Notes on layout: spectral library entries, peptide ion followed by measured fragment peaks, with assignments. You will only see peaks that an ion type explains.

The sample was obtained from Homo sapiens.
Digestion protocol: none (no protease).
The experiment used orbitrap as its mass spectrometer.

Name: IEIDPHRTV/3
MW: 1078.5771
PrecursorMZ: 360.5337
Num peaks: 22
84.044 1 immonium E-H2O
86.097 67 immonium L/I
88.040 1 immonium D
102.056 3 immonium E
110.072 2 immonium H
201.123 2 y2-H2O
215.140 27 a2
219.134 1 y2
225.124 6 b2-H2O
229.119 2 internal ID
235.120 3 internal PH
243.135 15 b2
296.173 3 y5-H2O^2
340.151 4 internal EID-H2O
358.162 1 internal EID
375.236 8 y3
391.222 1 internal PHR
495.269 1 y4-NH3
512.295 45 y4
609.349 100 y5
724.380 12 y6
948.492 10 y8-H2O
P(correct): 99%

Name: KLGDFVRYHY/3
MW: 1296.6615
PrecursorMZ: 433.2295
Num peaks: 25
101.108 2 a1
110.072 37 immonium H
120.082 15 immonium F
136.076 58 immonium Y
143.118 4 internal LG-CO
171.113 5 internal LG
182.082 24 y1
225.160 4 b2-NH3
286.140 7 internal LGD
301.131 5 y2-H2O
319.141 10 y2
320.125 3 internal GDF
397.206 5 b4-NH3
400.229 3 b7-NH3^2
550.288 4 b9-NH3^2
576.289 2 y9-H2O^2
621.279 4 y4-NH3
638.306 15 y4
737.378 10 y5
884.446 51 y6
999.470 20 y7
1056.485 100 y8
1088.606 20 a9
1116.590 10 b9
1169.577 82 y9
P(correct): 99%

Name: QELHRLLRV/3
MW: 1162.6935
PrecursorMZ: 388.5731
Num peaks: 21
84.045 12 immonium E-H2O
86.097 30 immonium L/I
101.071 3 a1
102.056 5 immonium E
110.072 11 immonium H
112.088 2 immonium R-NH3
240.098 1 b2-H2O
241.082 3 b2-NH3
265.177 6 y6^3
302.873 2 y7^3
324.165 1 b5-NH3^2
382.900 13 parent-NH3^3
500.354 5 y4
639.428 1 y5-NH3
656.458 16 y5
776.490 14 y6-NH3
793.518 42 y6
906.603 28 y7
1029.598 10 b8-NH3
1035.642 12 y8
1046.620 100 b8
P(correct): 99%

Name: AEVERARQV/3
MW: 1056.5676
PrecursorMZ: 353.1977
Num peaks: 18
84.045 4 immonium E-H2O
101.072 1 immonium Q
102.056 13 immonium E
118.087 1 y1
173.093 23 a2
201.088 6 b2
228.135 1 y2-H2O
229.119 3 y2-NH3
370.712 2 y6-H2O^2
473.284 3 y4
612.359 8 y5-NH3
629.386 10 y5
741.402 15 y6-NH3
758.427 55 y6
840.470 2 y7-NH3
857.496 100 y7
968.530 23 y8-H2O
986.539 75 y8
P(correct): 99%

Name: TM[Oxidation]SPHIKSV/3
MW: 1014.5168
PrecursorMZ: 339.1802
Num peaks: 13
74.061 100 a1
84.082 48 immonium K-NH3
86.097 33 immonium L/I
110.072 14 immonium H
118.087 14 y1
185.093 11 b2-CH4SO
205.118 9 y2
333.209 9 y3
446.300 5 y4
457.749 4 y8^2
583.356 30 y5
680.406 35 y6
850.478 17 y8-CH4SO
P(correct): 99%

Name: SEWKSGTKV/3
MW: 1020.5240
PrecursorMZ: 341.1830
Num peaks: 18
72.080 59 immonium V
84.045 10 immonium E-H2O
84.081 81 immonium K-NH3
102.056 12 immonium E
118.087 18 y1
159.092 65 immonium W
189.088 100 a2
217.083 28 b2
246.182 18 y2
301.680 6 y6-NH3^2
394.228 6 y7-H2O^2
394.720 10 y7-NH3^2
404.252 12 y4
473.273 10 y5-H2O
491.284 66 y5
619.381 26 y6
805.457 35 y7
916.489 35 y8-H2O
P(correct): 99%